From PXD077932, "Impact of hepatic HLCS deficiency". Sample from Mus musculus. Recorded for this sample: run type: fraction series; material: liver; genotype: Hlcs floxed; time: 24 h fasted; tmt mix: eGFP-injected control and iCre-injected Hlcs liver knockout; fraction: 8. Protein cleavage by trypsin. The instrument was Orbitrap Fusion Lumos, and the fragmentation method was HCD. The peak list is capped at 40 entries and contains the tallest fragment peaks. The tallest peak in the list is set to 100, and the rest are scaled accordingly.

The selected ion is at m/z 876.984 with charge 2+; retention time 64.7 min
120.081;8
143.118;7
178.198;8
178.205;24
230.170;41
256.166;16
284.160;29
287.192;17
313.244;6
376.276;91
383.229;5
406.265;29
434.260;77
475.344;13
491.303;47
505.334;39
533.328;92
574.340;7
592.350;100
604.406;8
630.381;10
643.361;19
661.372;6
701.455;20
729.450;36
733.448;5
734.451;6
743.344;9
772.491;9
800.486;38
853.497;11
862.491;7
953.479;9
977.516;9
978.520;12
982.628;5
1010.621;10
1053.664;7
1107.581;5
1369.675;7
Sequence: (+229.16)-GFVPVAPIC(+47.98)TDK(+229.16)
Estimated probability: 90%
Elemental formula: C73[13C]8H131N15[15N]2O23S; Calculated monoisotopic mass: 1751.9534 Da; Bonds covered: 10 of 11; Taxon: Mus musculus; Order taken from the database: P7-I8
Assigned peaks:
mz,ion
120.081,Imm-F
230.170,intact tag
287.192,b(1)
376.276,y(1)
406.265,a(2)
434.260,b(2)
491.303,y(2)
505.334,a(3)
533.328,b(3)
574.340,y(3)-H2O
592.350,y(3)
630.381,b(4)
701.455,a(5)
729.450,b(5)
743.344,y(4)
772.491,a(6)
800.486,b(6)
953.479,y(6)
982.628,a(8)
1010.621,b(8)